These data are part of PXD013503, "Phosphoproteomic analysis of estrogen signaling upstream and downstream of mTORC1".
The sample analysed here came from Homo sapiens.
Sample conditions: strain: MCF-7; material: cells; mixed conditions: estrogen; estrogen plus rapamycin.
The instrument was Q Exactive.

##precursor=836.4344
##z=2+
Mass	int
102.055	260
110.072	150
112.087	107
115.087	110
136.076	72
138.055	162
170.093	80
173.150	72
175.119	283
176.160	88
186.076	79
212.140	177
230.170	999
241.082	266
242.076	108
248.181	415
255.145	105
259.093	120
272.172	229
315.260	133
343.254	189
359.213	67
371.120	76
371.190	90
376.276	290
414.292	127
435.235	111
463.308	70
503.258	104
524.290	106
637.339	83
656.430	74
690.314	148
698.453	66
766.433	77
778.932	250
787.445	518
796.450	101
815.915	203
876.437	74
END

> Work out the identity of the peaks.
immonium R-NH3	112.09
immonium Y	136.08
y1	175.12
tag ion	230.17
y2-NH3	255.15
y2	272.17
a1	315.26
b1	343.25
b2	414.29
y3	435.24
b5	698.45
prec-H3PO4++	787.45
y7-H3PO4	876.44

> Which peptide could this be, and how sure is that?
* [+229.1629]-LAAGRPFNT[+79.9663]YPR (99%)